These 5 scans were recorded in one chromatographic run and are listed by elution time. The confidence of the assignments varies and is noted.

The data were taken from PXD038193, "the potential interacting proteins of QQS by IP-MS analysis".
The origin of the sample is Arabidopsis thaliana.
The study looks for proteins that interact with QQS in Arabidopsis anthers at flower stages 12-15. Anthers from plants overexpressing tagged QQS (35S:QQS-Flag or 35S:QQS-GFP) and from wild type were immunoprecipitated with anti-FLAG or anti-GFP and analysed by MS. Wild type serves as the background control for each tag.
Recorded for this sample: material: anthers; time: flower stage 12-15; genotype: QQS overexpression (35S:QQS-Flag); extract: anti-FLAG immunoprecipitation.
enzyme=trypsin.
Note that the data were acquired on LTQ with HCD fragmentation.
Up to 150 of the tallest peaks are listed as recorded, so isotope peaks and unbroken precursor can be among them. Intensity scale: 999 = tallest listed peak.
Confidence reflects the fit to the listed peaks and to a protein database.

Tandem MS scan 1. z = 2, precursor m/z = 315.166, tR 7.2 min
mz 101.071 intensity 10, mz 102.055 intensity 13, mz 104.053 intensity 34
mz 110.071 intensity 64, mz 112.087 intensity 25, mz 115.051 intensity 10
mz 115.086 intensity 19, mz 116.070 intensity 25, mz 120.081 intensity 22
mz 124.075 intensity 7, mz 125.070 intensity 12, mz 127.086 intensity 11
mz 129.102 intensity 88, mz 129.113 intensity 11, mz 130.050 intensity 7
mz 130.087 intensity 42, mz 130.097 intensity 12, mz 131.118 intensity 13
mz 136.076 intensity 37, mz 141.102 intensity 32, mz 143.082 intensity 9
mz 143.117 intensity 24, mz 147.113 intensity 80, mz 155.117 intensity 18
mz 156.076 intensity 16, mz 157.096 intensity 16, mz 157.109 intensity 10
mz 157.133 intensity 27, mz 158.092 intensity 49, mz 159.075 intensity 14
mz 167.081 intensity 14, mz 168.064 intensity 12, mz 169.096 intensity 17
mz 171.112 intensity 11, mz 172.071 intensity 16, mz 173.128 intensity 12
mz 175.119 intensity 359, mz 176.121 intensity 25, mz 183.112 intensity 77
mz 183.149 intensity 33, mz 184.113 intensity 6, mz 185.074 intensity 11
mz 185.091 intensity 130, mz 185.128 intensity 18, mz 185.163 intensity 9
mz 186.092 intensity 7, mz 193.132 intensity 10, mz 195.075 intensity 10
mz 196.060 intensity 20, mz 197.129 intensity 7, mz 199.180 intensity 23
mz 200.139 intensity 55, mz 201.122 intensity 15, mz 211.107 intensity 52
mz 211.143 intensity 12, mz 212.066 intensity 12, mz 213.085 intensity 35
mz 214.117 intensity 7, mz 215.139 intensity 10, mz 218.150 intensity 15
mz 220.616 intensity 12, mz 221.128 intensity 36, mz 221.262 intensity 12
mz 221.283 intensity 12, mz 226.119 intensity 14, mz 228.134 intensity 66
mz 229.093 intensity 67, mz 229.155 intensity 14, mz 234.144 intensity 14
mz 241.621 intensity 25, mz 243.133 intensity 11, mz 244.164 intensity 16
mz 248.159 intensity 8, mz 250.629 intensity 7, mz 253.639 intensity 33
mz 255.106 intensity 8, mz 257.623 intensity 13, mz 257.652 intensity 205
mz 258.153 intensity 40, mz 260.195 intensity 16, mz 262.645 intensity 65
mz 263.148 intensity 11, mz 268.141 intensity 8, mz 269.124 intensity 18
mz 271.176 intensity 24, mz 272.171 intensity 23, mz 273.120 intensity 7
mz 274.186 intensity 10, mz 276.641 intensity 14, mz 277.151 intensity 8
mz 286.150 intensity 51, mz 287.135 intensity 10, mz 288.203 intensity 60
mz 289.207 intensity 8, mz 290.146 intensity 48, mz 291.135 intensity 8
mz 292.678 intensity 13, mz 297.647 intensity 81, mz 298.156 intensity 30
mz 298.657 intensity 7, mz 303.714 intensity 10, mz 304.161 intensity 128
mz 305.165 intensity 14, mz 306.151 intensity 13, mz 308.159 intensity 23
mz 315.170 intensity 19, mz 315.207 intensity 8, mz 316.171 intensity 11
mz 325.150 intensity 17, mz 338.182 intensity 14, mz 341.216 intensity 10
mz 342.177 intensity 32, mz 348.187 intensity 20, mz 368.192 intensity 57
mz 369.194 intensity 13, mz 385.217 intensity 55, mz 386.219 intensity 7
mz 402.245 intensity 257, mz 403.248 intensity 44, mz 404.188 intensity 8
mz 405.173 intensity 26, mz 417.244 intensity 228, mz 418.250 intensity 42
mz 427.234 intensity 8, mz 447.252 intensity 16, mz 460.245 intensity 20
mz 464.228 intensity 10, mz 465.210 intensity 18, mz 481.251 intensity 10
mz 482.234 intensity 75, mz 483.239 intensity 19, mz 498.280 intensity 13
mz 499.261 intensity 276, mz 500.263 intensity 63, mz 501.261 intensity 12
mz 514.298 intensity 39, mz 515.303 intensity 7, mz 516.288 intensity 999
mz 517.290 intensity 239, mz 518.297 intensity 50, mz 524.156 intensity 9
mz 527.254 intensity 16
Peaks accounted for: none made
First choice: no confident match

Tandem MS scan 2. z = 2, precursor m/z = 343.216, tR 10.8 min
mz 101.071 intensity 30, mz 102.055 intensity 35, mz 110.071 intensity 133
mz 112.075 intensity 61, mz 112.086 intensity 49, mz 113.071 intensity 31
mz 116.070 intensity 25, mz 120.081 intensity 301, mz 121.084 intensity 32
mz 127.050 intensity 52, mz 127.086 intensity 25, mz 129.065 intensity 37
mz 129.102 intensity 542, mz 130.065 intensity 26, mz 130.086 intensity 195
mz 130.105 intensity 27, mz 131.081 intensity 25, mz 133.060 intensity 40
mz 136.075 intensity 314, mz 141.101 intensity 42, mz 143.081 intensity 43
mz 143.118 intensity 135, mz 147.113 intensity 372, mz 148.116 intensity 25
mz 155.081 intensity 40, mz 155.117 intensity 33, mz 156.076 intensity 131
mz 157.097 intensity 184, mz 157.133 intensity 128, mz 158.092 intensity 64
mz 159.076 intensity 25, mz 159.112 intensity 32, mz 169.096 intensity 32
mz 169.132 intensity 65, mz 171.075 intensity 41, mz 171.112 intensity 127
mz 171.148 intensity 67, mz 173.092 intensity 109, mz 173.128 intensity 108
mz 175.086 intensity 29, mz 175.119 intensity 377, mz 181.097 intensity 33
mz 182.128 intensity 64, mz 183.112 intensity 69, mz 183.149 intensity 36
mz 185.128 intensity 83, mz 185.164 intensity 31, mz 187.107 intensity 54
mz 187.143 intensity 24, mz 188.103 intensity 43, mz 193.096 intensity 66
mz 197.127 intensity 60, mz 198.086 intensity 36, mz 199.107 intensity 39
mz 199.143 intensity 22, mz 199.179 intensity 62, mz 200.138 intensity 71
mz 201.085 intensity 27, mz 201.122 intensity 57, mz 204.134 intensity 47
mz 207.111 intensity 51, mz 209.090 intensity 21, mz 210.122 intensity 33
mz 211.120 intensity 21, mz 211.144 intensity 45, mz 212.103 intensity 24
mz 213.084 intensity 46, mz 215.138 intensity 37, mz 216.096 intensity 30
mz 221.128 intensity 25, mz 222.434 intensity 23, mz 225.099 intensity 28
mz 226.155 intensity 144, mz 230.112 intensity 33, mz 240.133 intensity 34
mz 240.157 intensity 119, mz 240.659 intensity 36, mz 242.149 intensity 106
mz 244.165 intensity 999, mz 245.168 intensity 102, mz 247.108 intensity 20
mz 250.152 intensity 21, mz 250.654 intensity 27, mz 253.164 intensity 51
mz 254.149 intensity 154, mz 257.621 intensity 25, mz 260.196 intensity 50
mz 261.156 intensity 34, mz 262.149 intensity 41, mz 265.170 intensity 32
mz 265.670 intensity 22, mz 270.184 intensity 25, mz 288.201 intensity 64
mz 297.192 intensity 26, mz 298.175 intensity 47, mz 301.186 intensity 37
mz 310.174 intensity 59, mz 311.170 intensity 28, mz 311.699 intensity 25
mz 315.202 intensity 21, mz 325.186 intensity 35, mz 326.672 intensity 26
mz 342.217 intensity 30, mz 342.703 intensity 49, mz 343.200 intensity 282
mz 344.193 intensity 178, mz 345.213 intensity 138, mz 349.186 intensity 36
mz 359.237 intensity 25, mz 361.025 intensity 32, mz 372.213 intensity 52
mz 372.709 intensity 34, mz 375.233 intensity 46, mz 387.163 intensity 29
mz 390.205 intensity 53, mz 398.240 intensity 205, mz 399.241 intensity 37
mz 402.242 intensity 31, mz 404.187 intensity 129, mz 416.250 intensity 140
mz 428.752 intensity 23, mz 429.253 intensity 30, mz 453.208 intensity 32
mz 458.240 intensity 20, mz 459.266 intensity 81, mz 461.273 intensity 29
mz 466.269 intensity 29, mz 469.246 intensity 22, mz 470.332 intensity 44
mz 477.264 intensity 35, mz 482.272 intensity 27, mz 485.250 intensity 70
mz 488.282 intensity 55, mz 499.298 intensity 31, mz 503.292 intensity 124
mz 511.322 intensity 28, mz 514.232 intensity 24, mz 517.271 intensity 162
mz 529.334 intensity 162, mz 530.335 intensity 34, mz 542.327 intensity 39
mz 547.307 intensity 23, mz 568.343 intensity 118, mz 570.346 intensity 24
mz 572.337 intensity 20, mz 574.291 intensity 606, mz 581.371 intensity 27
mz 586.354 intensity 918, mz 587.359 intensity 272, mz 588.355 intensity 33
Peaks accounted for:
  147.11 y1 +K
  244.17 y2 +P
  345.21 y3 +T
  416.25 y4 +A
  529.33 y5 +I
  265.17 y5^2+
  586.35 y6 +G
  157.10 b2 +VG
  270.18 b3 +I
  130.09 y1-17
  226.16 y2-18
  398.24 y4-18
  511.32 y5-18
  568.34 y6-18
  129.10 a2
  242.15 int. GIA
  130.11 a2 isotope
  148.12 y1 isotope
  245.17 y2 isotope
  265.67 y5^2+ isotope
  399.24 y4-18 isotope
  530.34 y5 isotope
  587.36 y6 isotope
First choice: VGIATPK
Certainty: probable, 95%
Monoisotopic mass: 684.4170 Da

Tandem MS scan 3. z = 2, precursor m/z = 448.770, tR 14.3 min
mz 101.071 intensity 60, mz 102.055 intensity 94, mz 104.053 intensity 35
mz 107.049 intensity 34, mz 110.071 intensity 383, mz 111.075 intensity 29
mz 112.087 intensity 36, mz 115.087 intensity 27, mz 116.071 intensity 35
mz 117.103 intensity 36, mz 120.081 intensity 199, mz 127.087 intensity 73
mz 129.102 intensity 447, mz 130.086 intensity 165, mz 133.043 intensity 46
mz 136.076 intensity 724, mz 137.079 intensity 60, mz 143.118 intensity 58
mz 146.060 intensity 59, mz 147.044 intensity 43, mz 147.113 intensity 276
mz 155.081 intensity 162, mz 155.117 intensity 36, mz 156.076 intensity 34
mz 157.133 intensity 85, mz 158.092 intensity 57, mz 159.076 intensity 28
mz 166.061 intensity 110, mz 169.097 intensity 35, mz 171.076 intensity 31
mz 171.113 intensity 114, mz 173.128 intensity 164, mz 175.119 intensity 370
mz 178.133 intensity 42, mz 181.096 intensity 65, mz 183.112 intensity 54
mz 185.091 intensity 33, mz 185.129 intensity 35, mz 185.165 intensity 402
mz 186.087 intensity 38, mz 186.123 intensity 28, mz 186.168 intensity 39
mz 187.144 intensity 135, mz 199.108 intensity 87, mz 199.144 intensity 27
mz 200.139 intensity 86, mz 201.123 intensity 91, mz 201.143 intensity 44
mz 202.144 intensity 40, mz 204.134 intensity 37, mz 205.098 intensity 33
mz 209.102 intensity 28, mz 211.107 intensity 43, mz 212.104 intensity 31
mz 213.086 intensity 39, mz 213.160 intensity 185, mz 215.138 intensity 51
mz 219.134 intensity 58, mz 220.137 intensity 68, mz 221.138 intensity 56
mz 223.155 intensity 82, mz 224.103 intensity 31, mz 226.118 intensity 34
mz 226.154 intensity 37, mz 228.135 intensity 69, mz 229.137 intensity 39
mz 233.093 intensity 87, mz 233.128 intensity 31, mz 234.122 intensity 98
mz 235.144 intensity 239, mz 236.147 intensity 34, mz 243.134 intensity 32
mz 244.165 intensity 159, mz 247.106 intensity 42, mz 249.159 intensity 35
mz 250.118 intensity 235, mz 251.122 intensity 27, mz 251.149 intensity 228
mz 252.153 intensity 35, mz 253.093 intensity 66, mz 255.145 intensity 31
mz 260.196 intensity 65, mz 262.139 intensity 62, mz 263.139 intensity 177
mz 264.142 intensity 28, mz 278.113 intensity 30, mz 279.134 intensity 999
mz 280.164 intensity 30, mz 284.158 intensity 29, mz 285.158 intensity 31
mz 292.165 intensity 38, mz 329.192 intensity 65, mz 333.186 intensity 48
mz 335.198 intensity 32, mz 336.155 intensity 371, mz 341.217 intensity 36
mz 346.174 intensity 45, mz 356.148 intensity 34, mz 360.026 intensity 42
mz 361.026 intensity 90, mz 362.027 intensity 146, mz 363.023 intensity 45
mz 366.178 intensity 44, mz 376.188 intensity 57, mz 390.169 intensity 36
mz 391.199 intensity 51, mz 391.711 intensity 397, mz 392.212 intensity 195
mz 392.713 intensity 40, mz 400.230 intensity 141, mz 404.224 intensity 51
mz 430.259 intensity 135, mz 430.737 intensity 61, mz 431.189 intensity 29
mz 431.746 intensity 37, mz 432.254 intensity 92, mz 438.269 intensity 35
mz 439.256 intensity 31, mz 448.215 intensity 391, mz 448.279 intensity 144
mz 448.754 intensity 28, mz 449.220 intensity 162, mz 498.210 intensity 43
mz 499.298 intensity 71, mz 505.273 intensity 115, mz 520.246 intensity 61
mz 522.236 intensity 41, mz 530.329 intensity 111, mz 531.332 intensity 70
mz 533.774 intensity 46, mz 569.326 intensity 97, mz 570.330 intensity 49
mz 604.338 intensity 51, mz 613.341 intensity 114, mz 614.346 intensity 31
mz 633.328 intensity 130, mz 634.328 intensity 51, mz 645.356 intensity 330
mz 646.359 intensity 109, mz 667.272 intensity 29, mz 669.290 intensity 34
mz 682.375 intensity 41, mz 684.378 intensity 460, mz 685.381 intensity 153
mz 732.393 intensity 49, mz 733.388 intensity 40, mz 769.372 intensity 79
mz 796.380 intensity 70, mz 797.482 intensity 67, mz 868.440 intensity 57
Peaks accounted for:
  175.12 y1 +R
  329.19 y3 +GP
  400.23 y4 +A
  499.30 y5 +V
  613.34 y6 +N
  684.38 y7 +A
  213.16 b2 +VL
  158.09 y1-17
  255.15 y2-17
  185.17 a2
  112.09 imm(R-17)
  186.17 a2 isotope
  614.35 y6 isotope
  685.38 y7 isotope
First choice: VLANVAGPR
Certainty: probable, 90%
Monoisotopic mass: 895.5240 Da

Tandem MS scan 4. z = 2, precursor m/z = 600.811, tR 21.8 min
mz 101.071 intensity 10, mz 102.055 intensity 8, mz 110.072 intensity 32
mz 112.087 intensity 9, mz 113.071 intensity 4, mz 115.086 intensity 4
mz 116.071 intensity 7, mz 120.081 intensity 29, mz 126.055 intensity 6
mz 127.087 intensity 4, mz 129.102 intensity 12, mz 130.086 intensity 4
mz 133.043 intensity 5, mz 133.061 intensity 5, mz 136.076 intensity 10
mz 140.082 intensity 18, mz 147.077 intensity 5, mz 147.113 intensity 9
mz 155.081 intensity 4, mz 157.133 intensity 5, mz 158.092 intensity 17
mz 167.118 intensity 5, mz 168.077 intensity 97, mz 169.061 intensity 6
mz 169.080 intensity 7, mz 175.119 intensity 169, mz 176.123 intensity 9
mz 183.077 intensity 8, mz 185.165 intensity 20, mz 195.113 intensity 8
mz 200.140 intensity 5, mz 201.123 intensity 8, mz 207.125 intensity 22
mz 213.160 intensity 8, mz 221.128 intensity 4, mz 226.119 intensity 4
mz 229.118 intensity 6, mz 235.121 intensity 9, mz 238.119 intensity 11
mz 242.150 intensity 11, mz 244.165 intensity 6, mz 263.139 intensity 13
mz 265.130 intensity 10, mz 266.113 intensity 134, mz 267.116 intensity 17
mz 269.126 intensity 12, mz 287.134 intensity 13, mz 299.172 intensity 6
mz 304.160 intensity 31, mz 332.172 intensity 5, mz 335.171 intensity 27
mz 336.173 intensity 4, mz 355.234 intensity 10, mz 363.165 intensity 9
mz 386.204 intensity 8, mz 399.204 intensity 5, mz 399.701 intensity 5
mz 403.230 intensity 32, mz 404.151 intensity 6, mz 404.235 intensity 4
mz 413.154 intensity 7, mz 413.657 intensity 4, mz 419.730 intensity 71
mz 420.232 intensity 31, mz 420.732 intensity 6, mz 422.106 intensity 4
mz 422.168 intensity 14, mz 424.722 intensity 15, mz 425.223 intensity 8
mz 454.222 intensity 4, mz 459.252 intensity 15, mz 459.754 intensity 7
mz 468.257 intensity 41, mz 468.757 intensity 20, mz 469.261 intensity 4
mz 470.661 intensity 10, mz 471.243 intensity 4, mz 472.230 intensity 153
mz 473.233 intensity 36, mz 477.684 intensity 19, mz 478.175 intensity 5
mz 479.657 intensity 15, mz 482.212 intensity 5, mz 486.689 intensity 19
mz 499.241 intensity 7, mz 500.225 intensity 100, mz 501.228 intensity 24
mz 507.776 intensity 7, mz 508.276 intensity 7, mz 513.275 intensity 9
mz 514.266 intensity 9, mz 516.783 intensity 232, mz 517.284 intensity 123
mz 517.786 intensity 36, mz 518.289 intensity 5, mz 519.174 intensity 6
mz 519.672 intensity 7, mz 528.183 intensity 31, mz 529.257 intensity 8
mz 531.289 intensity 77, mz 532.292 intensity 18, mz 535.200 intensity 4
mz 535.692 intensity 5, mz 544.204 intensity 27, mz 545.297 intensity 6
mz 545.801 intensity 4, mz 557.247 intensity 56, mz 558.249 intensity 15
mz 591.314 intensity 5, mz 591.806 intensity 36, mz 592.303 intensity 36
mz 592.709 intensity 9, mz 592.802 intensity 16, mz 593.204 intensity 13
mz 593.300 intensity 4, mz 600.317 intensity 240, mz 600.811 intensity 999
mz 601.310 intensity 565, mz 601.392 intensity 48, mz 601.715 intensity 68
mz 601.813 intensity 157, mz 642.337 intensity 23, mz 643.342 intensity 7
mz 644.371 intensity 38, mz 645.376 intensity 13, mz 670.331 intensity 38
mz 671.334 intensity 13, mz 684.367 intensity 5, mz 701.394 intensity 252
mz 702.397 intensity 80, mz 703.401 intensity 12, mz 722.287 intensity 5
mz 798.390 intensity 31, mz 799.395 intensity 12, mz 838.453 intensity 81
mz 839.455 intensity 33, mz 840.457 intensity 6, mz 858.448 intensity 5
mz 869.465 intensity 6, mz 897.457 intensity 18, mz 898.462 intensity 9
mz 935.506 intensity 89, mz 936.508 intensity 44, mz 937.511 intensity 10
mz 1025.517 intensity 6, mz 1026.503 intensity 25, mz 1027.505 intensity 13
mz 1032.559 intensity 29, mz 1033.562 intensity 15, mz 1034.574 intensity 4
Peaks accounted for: none made
First choice: no confident match

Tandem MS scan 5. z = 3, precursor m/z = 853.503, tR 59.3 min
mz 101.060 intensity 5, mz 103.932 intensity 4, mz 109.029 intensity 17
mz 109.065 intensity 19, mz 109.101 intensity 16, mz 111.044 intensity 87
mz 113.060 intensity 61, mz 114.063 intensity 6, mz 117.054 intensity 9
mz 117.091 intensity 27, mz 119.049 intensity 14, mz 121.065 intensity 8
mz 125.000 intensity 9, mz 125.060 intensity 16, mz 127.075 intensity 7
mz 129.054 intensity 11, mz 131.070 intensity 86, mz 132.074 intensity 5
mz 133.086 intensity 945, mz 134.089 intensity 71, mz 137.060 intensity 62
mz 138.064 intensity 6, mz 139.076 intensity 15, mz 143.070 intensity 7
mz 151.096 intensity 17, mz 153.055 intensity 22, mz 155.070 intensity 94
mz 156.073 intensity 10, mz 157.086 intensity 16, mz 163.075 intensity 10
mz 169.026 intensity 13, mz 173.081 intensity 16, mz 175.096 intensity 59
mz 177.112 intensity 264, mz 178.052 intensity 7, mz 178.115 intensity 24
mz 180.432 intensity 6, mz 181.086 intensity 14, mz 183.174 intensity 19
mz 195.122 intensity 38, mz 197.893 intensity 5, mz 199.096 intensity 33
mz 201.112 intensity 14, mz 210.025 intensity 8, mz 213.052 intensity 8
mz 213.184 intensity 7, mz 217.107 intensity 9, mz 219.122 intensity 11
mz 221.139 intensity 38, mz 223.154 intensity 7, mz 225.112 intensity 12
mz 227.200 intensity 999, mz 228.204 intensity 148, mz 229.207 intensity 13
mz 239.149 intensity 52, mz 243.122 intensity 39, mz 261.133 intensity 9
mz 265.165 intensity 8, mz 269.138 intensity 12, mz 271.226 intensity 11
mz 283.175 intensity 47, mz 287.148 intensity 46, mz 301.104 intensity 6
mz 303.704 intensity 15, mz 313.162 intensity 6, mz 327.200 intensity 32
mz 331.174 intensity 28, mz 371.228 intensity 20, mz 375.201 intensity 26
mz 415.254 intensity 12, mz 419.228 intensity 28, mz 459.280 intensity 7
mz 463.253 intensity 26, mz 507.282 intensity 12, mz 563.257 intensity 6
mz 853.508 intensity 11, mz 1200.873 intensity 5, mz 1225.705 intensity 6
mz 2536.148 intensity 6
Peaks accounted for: none made
First choice: no peptide assigned